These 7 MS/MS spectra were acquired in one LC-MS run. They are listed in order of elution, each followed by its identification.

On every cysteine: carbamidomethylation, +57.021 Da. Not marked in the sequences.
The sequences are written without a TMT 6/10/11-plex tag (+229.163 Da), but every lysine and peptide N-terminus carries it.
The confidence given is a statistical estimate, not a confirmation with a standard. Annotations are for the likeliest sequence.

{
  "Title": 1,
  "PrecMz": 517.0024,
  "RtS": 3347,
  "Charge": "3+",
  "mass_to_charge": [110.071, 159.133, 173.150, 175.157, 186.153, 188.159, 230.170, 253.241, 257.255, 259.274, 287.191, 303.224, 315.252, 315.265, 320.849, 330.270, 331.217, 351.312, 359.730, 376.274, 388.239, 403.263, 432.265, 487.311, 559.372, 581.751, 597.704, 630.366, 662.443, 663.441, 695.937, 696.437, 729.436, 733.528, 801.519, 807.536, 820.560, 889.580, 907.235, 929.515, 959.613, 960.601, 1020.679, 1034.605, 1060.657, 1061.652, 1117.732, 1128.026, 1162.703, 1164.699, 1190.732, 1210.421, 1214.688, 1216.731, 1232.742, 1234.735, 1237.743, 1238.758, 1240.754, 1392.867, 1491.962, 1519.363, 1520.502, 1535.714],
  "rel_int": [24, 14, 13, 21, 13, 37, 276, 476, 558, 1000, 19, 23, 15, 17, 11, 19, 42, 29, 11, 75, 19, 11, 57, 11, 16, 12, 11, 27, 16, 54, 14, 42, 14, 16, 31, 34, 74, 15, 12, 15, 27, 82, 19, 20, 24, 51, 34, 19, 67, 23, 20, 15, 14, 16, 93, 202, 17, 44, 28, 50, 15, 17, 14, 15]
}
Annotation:
| m/z | ion |
|---|---|
| 376.274 | y1+ |
| 733.528 | y2+ |
| 820.560 | y3+ |
| 1020.679 | y5+ |
| 1117.732 | y6+ |
| 559.372 | y6++ |
| 331.217 | b1+ |
| 432.265 | b2+ |
| 630.366 | b4+ |
| 729.436 | b5+ |
| 303.224 | a1+ |
| 230.170 | whole tag |
Putative peptide: TTPTVSKK
How sure: probable, 90%
Calculated monoisotopic mass: 1547.9855 Da; Mass error: -0.1 ppm; Bond coverage: 7 of 7; Protein: Histone H1/5 (MGAL_10B007301, A0A8B6ETA9); Observed mass: 1547.985 Da

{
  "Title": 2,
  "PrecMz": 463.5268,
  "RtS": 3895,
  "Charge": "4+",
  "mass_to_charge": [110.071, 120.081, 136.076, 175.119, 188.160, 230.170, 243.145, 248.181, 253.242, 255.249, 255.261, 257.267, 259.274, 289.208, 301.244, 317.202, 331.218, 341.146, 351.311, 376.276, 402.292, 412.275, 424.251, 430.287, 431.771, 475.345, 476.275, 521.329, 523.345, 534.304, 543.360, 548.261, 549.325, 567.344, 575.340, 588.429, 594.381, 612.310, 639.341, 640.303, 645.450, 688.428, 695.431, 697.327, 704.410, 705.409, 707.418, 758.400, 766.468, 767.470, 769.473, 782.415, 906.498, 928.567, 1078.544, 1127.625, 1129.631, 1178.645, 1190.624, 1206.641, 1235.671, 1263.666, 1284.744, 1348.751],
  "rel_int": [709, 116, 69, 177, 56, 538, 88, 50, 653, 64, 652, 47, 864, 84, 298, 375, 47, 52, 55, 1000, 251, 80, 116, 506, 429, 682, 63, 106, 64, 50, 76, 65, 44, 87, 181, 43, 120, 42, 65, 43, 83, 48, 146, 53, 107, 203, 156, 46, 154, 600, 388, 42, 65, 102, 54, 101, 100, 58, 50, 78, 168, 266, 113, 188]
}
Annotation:
| m/z | ion |
|---|---|
| 376.276 | y1+ |
| 475.345 | y2+ |
| 588.429 | y3+ |
| 645.450 | y4+ |
| 928.567 | y7+ |
| 1284.744 | y10+ |
| 317.202 | b1+ |
| 430.287 | b2+ |
| 567.344 | b3+ |
| 1206.641 | b9+ |
| 1263.666 | b10+ |
| 412.275 | b2-H2O+ |
| 906.498 | b6-NH3+ |
| 289.208 | a1+ |
| 402.292 | a2+ |
| 1178.645 | a9+ |
| 1235.671 | a10+ |
| 341.146 | int(PGEG) |
| 110.071 | imm. H |
| 230.170 | whole tag |
Putative peptide: SIHAERPGEGIVK
How sure: confident, 99%
Calculated monoisotopic mass: 1850.0780 Da; Mass error: +0.1 ppm; Bond coverage: 8 of 12; Protein: UspA domain-containing protein (MGAL_10B083683, A0A8B6GGW1); Observed mass: 1850.078 Da

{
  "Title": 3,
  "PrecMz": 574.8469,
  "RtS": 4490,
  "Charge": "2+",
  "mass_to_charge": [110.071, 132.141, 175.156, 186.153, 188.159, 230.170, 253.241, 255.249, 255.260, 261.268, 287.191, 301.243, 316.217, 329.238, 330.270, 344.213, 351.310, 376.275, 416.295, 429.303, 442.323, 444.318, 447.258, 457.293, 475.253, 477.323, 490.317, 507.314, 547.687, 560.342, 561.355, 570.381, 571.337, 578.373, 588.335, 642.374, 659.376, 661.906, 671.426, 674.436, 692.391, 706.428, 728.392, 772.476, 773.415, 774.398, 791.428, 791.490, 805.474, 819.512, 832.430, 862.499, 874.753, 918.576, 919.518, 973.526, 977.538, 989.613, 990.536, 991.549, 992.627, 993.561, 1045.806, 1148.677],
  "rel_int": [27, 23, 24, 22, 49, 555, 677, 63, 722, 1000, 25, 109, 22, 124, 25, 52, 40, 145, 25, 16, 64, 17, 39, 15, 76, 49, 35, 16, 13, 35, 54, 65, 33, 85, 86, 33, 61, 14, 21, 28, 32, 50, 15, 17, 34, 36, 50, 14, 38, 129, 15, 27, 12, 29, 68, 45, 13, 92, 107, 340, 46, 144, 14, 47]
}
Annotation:
| m/z | ion |
|---|---|
| 376.275 | y1+ |
| 490.317 | y2+ |
| 561.355 | y3+ |
| 674.436 | y4+ |
| 805.474 | y5+ |
| 862.499 | y6+ |
| 287.191 | b1+ |
| 344.213 | b2+ |
| 475.253 | b3+ |
| 588.335 | b4+ |
| 659.376 | b5+ |
| 773.415 | b6+ |
| 316.217 | a2+ |
| 447.258 | a3+ |
| 560.342 | a4+ |
| 1148.677 | precursor+ |
| 230.170 | whole tag |
Putative peptide: GGMLANK
How sure: probable, 90%
Calculated monoisotopic mass: 1147.6789 Da; Mass error: +0.3 ppm; Bond coverage: 6 of 6; Observed mass: 1147.679 Da

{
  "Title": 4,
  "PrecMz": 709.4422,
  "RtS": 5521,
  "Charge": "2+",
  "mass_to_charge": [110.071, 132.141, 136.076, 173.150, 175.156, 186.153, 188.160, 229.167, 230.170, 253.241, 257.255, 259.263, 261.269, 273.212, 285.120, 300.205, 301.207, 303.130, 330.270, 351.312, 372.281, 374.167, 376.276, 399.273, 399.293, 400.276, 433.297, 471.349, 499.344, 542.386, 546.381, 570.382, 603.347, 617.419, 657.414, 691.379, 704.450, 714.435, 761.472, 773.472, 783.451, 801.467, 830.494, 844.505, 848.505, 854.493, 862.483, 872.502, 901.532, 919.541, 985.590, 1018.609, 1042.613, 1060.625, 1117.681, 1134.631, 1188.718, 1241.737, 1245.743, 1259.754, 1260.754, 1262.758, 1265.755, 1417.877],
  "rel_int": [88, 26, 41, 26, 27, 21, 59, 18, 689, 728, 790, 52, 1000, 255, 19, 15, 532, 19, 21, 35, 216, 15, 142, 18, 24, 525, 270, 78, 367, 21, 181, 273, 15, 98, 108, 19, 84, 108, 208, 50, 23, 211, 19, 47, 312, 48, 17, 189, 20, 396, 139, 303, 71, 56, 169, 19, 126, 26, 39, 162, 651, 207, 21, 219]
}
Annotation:
| m/z | ion |
|---|---|
| 376.276 | y1+ |
| 433.297 | y2+ |
| 546.381 | y3+ |
| 617.419 | y4+ |
| 704.450 | y5+ |
| 761.472 | y6+ |
| 848.505 | y7+ |
| 919.541 | y8+ |
| 1018.609 | y9+ |
| 1117.681 | y10+ |
| 301.207 | b1+ |
| 400.276 | b2+ |
| 499.344 | b3+ |
| 570.382 | b4+ |
| 657.414 | b5+ |
| 714.435 | b6+ |
| 801.467 | b7+ |
| 872.502 | b8+ |
| 985.590 | b9+ |
| 1042.613 | b10+ |
| 830.494 | y7-H2O+ |
| 901.532 | y8-H2O+ |
| 783.451 | b7-H2O+ |
| 854.493 | b8-H2O+ |
| 273.212 | a1+ |
| 372.281 | a2+ |
| 471.349 | a3+ |
| 542.386 | a4+ |
| 773.472 | a7+ |
| 844.505 | a8+ |
| 1417.877 | precursor+ |
| 303.130 | int(ASGS) |
| 230.170 | whole tag |
Putative peptide: AVVASGSALGK
How sure: confident, 99%
Calculated monoisotopic mass: 1416.8706 Da; Mass error: -0.5 ppm; Bond coverage: 10 of 10; Protein: Adenylate kinase (MGAL_10B014075, A0A8B6GKD6); Observed mass: 1416.870 Da

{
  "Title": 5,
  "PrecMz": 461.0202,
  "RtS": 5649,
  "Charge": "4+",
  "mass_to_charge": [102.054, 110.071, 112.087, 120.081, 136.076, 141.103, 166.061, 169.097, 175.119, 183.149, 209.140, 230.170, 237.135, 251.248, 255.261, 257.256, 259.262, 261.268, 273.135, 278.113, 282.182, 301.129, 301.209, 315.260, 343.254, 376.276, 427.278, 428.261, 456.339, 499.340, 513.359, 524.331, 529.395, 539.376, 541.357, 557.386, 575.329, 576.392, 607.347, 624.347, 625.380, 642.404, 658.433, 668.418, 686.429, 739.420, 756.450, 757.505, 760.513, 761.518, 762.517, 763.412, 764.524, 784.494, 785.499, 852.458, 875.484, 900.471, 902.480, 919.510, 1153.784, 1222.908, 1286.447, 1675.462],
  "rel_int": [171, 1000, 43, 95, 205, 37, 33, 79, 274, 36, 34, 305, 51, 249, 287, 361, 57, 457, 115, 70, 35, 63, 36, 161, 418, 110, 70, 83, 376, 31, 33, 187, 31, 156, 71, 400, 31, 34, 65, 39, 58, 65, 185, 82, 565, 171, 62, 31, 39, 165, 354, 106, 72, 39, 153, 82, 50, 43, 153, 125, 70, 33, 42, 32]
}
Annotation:
| m/z | ion |
|---|---|
| 175.119 | y1+ |
| 541.357 | y4+ |
| 642.404 | y5+ |
| 756.450 | y6+ |
| 919.510 | y7+ |
| 343.254 | b1+ |
| 456.339 | b2+ |
| 557.386 | b3+ |
| 686.429 | b4+ |
| 785.499 | b5+ |
| 427.278 | y3-NH3+ |
| 524.331 | y4-NH3+ |
| 625.380 | y5-NH3+ |
| 739.420 | y6-NH3+ |
| 902.480 | y7-NH3+ |
| 539.376 | b3-H2O+ |
| 668.418 | b4-H2O+ |
| 315.260 | a1+ |
| 529.395 | a3+ |
| 658.433 | a4+ |
| 757.505 | a5+ |
| 209.140 | int(VH-CO) |
| 237.135 | int(VH) |
| 273.135 | int(HY-CO) |
| 278.113 | int(YN) |
| 301.129 | int(HY) |
| 102.054 | imm. E |
| 110.071 | imm. H |
| 112.087 | imm. R-NH3 |
| 136.076 | imm. Y |
| 230.170 | whole tag |
Putative peptide: ILTEVHYNTPLRR
How sure: confident, 99%
Calculated monoisotopic mass: 1840.0522 Da; Mass error: -0.3 ppm; Bond coverage: 10 of 12; Protein: NADH dehydrogenase [ubiquinone] 1 alpha subcomplex subunit 11 (MGAL_10B031310, A0A8B6EXL9); Observed mass: 1840.052 Da

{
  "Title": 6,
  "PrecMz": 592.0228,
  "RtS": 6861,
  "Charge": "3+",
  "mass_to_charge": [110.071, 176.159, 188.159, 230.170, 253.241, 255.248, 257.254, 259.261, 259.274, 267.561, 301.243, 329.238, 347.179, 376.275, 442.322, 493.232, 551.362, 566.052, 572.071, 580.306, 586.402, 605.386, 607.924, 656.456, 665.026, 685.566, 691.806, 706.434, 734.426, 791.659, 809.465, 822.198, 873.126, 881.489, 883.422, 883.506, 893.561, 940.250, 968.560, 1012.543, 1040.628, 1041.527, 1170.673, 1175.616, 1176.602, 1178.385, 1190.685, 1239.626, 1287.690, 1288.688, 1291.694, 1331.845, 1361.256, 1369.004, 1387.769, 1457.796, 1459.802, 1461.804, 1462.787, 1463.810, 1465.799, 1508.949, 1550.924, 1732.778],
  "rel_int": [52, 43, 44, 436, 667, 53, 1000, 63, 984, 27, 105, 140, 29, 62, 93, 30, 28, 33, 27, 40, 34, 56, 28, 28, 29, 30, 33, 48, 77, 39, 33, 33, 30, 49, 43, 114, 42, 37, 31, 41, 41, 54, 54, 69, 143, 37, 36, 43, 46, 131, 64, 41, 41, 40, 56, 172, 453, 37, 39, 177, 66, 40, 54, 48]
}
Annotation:
| m/z | ion |
|---|---|
| 376.275 | y1+ |
| 893.561 | y3+ |
| 1040.628 | y4+ |
| 329.238 | b1+ |
| 442.322 | b2+ |
| 605.386 | b3+ |
| 734.426 | b4+ |
| 881.489 | b5+ |
| 1041.527 | b6+ |
| 301.243 | a1+ |
| 706.434 | a4+ |
| 230.170 | whole tag |
Putative peptide: VIYEFCKK
How sure: probable, 90%
Calculated monoisotopic mass: 1773.0467 Da; Mass error: -0.1 ppm; Bond coverage: 7 of 7; Protein: Mitochondria-eating protein C-terminal domain-containing protein (MGAL_10B048980, A0A8B6BW48); Observed mass: 1773.047 Da

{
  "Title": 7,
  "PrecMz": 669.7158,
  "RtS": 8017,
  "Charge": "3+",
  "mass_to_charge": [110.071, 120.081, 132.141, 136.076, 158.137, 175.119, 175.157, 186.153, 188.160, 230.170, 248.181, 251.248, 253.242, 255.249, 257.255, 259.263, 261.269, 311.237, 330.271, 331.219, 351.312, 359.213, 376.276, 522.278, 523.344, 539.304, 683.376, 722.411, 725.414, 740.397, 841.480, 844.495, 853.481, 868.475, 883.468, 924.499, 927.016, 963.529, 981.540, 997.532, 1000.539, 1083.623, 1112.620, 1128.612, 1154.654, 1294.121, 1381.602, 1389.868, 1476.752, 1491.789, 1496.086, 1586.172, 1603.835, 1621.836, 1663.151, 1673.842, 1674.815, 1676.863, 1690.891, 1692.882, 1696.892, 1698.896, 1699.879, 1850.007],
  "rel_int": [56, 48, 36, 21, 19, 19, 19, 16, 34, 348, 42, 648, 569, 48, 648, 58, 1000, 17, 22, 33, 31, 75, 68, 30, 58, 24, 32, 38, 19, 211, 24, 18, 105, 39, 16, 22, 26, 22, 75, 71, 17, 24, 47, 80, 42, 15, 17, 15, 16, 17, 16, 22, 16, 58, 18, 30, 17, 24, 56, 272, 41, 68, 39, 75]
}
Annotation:
| m/z | ion |
|---|---|
| 376.276 | y1+ |
| 523.344 | y2+ |
| 683.376 | y3+ |
| 740.397 | y4+ |
| 853.481 | y5+ |
| 981.540 | y6+ |
| 1128.612 | y7+ |
| 359.213 | b1+ |
| 522.278 | b2+ |
| 1154.654 | b5+ |
| 331.219 | a1+ |
| 120.081 | imm. F |
| 136.076 | imm. Y |
| 230.170 | whole tag |
Putative peptide: EYKFQLGCFK
How sure: confident, 99%
Calculated monoisotopic mass: 2006.1268 Da; Mass error: -0.6 ppm; Bond coverage: 9 of 9; Protein: DUF4773 domain-containing protein (MGAL_10B088276, A0A8B6BMP2); Observed mass: 2006.126 Da

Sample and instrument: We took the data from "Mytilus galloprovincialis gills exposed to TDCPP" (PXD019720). Sample origin: Mytilus galloprovincialis. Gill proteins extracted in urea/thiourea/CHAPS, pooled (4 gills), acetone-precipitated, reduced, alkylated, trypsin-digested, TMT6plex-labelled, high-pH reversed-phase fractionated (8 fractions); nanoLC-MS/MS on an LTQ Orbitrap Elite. Recorded for this sample: run type: fraction series; material: gills; mixed conditions: control, solvent control (acetone) and TDCPP 10 µg/L at 7 and 28 days; extract: high pH reversed-phase peptide fraction; fraction: fraction 7. The sample was digested using trypsin. Acquired on LTQ Orbitrap Elite.